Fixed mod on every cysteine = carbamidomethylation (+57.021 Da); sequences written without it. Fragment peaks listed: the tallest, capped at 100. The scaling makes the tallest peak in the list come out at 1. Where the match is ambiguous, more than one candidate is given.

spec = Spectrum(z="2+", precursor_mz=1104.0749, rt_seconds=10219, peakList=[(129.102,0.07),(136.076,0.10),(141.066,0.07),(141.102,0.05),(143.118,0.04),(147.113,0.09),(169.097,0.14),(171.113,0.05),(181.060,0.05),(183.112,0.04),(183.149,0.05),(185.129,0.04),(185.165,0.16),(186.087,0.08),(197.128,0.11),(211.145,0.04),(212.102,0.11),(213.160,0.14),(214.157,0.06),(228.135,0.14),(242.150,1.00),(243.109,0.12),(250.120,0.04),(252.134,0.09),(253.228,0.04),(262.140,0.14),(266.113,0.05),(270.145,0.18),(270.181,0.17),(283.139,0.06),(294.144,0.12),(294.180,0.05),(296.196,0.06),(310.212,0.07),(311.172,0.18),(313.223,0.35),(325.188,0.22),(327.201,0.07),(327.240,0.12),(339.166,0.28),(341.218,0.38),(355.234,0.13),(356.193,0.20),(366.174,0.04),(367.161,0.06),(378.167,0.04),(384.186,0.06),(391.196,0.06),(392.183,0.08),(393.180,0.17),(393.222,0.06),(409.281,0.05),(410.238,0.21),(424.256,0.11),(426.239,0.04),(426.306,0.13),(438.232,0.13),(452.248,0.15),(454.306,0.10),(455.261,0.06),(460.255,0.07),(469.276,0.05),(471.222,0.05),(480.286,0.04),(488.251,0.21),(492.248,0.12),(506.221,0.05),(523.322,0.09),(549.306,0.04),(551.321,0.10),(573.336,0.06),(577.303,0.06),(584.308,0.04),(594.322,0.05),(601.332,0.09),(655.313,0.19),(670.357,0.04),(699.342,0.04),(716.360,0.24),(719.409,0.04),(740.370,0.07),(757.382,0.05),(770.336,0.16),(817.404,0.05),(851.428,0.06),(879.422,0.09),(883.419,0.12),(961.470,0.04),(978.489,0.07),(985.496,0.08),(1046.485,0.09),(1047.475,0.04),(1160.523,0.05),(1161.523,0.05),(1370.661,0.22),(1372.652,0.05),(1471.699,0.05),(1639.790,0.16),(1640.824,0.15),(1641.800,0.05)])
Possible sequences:
#1 AGLVLNPATPLNYLDYVMDK (confident)
Modifications: none
Molecular formula: C101H159N23O30S
Precursor error: +0.4 ppm
From protein: Ribulose-phosphate 3-epimerase (rpe, B4F0B4)
Location: 113-132
Protein's organism: Proteus mirabilis
Neutral mass: 2206.135 Da
Residues the ladder does not order: A1-L3, P7-A8, P10-L11
Explained peaks:
147.113: y1
262.140: y2
393.180: y3
492.248: y4
655.313: y5
770.336: y6
883.419: y7
1046.485: y8
1160.523: y9
1370.661: y11
1471.699: y12
1639.790: y14
242.150: b3
341.218: b4
454.306: b5
129.102: y1-H2O
551.321: b6-NH3
719.409: b8-NH3
214.157: a3
313.223: a4
426.306: a5
252.134: internal PAT-H2O
270.145: internal PAT
270.181: internal GLV
283.139: internal NPA
325.188: internal LNP
327.201: internal VLN
378.167: internal DYV
384.186: internal NPAT
391.196: internal LNY
392.183: internal YLD
424.256: internal VLNP
488.251: internal PLNY
506.221: internal NYLD
594.322: internal PATPLN
601.332: internal PLNYL
716.360: internal PLNYLD
136.076: imm(Y)
1161.523: y9 iso1

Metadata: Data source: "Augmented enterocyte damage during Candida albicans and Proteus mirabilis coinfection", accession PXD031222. The study's record names Candida albicans and Proteus mirabilis HI4320. Recorded for this sample: strain: HI4320; medium: KBM cell culture medium; treatment: none (unconditioned medium); time: 5 h. Proteolysis was carried out with trypsin. Acquired on Q Exactive HF.